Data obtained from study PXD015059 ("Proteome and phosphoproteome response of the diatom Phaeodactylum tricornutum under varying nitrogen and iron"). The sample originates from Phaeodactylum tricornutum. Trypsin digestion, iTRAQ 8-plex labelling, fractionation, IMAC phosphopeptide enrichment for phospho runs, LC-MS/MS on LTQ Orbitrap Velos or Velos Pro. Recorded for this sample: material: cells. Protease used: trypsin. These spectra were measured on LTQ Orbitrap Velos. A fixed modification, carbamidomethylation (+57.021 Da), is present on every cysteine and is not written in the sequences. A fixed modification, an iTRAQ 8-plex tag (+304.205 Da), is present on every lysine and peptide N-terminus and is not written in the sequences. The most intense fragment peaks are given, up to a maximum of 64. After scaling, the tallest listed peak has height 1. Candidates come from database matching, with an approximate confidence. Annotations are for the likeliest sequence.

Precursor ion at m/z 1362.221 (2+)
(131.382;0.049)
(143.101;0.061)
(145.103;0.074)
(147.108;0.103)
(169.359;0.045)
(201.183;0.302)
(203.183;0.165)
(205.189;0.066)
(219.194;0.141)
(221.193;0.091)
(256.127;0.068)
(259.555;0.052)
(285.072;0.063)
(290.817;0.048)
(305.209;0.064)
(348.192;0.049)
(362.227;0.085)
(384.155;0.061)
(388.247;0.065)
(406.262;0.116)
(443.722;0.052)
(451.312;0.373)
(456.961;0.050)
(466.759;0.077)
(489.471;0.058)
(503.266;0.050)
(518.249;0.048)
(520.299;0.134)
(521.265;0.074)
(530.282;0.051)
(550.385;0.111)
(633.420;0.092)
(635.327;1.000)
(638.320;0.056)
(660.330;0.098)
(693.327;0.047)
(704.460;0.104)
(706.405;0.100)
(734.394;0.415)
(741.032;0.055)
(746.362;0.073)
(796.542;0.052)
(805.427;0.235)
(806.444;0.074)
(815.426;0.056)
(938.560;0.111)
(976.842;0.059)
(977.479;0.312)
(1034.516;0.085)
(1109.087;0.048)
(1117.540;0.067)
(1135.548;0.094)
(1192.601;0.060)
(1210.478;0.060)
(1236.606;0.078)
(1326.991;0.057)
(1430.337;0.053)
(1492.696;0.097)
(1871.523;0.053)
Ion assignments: 451.312: y1 +K | 550.385: y2 +V | 406.262: b1 +T | 520.299: b2 +N | 635.327: b3 +D | 734.394: b4 +V | 805.427: b5 +A | 977.479: b7 +GD | 1034.516: b8 +G | 1135.548: b9 +T | 1236.606: b10 +T | 633.420: y3-CH4SO | 704.460: y4-CH4SO | 938.560: y6-CH4SO | 1117.540: b9-H2O | 1492.696: b13-NH3 | 706.405: a4 | 348.192: internal LAY | 305.209: tag ion
Match: TNDVAGDGTTTATVLAYAM[Oxidation]VK (very strong, 99%)
Modified residues: oxidation on M19
Calculated monoisotopic mass: 2722.4309 Da
Share of listed intensity explained: 56%
Protein's organism: Phaeodactylum tricornutum
Observed mass: 2722.427 Da